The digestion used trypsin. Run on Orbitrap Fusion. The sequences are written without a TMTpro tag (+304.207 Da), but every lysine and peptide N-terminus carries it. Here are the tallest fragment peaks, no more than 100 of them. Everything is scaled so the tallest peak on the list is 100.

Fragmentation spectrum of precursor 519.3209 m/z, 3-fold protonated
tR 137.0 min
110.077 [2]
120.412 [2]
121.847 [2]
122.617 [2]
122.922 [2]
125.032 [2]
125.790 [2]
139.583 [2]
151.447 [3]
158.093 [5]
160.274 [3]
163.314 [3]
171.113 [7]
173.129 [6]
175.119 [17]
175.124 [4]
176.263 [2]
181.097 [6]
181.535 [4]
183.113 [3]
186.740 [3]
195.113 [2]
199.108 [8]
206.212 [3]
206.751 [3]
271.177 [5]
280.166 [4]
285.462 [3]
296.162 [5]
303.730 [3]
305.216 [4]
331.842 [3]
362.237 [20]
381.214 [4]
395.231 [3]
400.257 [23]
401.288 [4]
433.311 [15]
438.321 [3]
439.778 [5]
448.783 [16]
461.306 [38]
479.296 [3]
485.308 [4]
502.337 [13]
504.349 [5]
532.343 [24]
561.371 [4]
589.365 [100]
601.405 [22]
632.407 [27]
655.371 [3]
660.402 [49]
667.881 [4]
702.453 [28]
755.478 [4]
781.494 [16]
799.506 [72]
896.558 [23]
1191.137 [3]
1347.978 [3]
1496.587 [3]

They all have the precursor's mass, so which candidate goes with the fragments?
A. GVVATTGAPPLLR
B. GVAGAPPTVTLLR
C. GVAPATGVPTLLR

B, GVAGAPPTVTLLR.

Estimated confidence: 99%
Fragment annotation:
589.365	b4+
799.506	y7+
660.402	b5+
461.306	b2+
702.453	y6+
632.407	a5+
532.343	b3+
896.558	y8+
400.257	y7++
601.405	y5+
362.237	b1+
175.119	y1+
448.783	y8++
781.494	y7-H2O+
433.311	a2+
502.337	y4+
199.108	int(PT)
171.113	int(VA)
181.097	int(PT-H2O)
271.177	y2-NH3+
296.162	int(PPT)
158.093	y1-NH3+
504.349	a3+
439.778	y8-H2O++
401.288	y3+
305.216	cleaved tag
561.371	a4+
485.308	y4-NH3+
395.231	int(PPTV)
195.113	int(PP)